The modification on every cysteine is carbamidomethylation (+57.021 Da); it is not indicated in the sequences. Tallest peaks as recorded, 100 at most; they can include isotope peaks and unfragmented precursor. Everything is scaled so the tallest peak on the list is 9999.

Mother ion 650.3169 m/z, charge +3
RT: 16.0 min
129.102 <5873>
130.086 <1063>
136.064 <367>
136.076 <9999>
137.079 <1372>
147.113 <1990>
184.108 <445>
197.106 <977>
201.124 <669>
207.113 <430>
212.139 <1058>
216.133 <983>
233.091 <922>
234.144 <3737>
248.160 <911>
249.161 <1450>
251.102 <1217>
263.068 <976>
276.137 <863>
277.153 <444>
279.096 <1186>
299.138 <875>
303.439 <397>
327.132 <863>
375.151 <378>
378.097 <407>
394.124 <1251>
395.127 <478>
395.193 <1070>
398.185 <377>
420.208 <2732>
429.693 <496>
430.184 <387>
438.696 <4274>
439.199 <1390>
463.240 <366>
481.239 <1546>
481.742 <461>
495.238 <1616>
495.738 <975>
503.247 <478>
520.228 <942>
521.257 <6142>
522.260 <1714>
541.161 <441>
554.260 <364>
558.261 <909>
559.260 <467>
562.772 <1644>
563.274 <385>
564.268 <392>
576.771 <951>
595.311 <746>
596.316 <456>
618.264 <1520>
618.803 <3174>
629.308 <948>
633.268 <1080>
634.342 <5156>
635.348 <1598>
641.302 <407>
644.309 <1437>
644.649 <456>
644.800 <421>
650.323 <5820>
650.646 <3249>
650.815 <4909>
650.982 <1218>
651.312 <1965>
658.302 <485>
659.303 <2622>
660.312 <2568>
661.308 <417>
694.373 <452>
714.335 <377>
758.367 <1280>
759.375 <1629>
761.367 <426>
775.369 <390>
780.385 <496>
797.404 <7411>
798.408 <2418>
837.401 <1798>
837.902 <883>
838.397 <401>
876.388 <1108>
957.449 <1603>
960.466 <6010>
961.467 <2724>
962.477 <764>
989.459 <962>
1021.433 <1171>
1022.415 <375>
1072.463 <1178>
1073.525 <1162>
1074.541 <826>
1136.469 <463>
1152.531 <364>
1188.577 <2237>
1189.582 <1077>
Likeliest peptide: M(+15.99)KDNQKDIYYITGESK, probability 0.99
Molecular formula: C84H133N21O30S
Explained intensity: 59%
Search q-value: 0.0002
Neutral mass: 1947.929 Da
Residues the ladder does not order: M1-K2, D3-Q5, G13-E14
Annotation:
ion	m/z
y1	147.11
y2	234.14
y4	420.21
y5	521.26
y6	634.34
y7	797.40
y8	960.47
y10	1188.58
y14++	837.40
b2	276.14
b5	633.27
b6	761.37
b7	876.39
b7++	438.70
b8++	495.24
b9	1152.53
b9++	576.77
b10++	658.30
y1-H2O	129.10
y1-NH3	130.09
y2-H2O	216.13
y5-H2O	503.25
y7-NH3	780.39
b2-CH4SO	212.14
b7-H2O++	429.69
b7-NH3++	430.18
precursor-H2O+++	644.31
int IY-CO	249.16
int IY	277.15
int YY-CO	299.14
int YY	327.13
int TGES	375.15
imm. Y	136.08
imm. Y 13C	137.08
b7++ 13C	439.20
b8++ 13C	495.74
y5 13C	522.26
y6 13C	635.35
precursor-H2O+++ 13C	644.65
y7 13C	798.41
y14++ 13C	837.90
y14++ 13C2	838.40
y8 13C	961.47
y8 13C2	962.48
y10 13C	1189.58
Likely also present: YDDM(+15.99)VTYM(+15.99)TK/2 at m/z 649.77, with y2 248.16, b2 279.10, b3 394.12, y3 395.19, b4 541.16, y4 558.26, y5 659.30

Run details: The protease used was trypsin. Fragmentation | HCD.